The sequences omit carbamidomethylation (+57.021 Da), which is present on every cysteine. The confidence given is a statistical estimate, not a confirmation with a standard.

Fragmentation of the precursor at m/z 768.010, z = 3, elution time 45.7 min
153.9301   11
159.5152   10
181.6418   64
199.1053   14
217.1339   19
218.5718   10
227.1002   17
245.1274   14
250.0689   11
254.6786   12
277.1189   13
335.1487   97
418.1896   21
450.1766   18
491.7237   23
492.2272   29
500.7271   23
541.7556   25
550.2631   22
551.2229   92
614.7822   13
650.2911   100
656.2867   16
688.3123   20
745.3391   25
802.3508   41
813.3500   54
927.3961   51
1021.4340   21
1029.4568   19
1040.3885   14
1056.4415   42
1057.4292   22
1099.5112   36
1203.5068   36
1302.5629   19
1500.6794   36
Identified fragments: 199.1053 is internal PT | 217.1339 is a2 | 227.1002 is internal PE | 245.1274 is b2 | 277.1189 is internal FE | 335.1487 is y2 | 450.1766 is y3 | 491.7237 is b8-H2O^2 | 500.7271 is b8^2 | 541.7556 is b9-NH3^2 | 550.2631 is b9^2 | 551.2229 is y4 | 614.7822 is b10-H2O^2 | 650.2911 is y5 | 688.3123 is b11^2 | 745.3391 is b12^2 | 802.3508 is b6 | 813.3500 is y6 | 927.3961 is y7 | 1029.4568 is y16^2 | 1056.4415 is y8 | 1099.5112 is b9 | 1203.5068 is y9 | 1302.5629 is y10 | 1500.6794 is y12
Shortlist:
- FPEQYHPTVFENYVTDCR - very high, 99%
PTMs: only the fixed ones; Elemental formula: C104H144N26O32S; Intensity explained: 78%; Bonds covered: 11 of 17; From protein: GTP-binding protein RHO2 (RHO2, P06781); Residues whose order the peaks leave open: F1-P2, E3-H6, P7-T8, C17-R18

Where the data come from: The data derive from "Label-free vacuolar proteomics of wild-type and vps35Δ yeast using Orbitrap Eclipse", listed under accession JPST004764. The material is from Saccharomyces cerevisiae. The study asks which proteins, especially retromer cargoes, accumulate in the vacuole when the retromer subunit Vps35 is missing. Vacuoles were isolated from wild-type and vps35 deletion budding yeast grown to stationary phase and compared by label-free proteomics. Experimental condition: strain: BY4741; material: isolated vacuoles; genotype: vps35 deletion; time: stationary phase. Proteins were cut into peptides with trypsin. Run on Orbitrap Eclipse, fragmented with HCD.